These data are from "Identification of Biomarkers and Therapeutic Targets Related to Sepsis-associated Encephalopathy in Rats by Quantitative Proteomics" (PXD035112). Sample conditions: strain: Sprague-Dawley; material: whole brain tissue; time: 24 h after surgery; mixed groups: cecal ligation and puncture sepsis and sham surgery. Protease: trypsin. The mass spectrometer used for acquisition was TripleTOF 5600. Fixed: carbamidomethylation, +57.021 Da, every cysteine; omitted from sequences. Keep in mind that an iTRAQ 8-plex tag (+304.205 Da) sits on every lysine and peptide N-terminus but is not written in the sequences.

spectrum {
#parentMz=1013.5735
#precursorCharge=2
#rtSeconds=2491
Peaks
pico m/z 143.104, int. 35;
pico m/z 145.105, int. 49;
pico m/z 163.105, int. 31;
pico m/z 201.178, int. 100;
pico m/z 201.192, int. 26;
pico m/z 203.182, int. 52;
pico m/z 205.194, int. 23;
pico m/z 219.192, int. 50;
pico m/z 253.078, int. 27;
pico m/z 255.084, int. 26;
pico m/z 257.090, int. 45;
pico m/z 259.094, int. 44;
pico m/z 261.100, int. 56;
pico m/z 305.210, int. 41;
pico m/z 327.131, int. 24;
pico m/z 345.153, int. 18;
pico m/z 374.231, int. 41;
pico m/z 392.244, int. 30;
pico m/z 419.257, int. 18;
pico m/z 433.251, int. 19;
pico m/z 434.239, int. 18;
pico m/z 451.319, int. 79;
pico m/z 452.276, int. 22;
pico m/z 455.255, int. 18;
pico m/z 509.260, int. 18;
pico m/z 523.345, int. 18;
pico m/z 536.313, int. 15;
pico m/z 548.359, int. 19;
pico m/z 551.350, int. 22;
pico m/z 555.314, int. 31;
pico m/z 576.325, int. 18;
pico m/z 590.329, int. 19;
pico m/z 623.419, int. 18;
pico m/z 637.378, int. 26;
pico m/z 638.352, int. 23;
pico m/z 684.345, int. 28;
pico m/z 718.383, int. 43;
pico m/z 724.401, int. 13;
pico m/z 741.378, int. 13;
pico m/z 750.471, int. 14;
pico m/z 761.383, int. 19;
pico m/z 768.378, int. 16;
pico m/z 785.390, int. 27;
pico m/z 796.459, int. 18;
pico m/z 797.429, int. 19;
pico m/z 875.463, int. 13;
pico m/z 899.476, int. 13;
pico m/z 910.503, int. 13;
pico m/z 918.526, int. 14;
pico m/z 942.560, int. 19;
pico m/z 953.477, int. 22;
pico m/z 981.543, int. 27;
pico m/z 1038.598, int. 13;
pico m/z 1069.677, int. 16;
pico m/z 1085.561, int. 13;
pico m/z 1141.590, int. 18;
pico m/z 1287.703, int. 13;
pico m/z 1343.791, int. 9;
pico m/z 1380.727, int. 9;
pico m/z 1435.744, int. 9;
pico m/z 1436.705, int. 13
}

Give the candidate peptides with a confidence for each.
SYETWIGVYTAK (confidence 0.99)

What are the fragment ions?
- y_1, 451.319
- y_6, 942.560
- b_1, 392.244
- b_2, 555.314
- b_3, 684.345
- b_4, 785.390
- b_7, 1141.590
- y_7-NH3, 1038.598
- b_5-H2O, 953.477
- cleaved tag, 305.210

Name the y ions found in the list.
y1 and y6.

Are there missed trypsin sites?
It has none.

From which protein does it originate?
Mammalian ependymin-related protein 1 (Epdr1, Q5XII0), residues 159 to 170.

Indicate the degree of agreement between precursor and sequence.
m/z (calc) = 1013.5589; error = +14.4 ppm.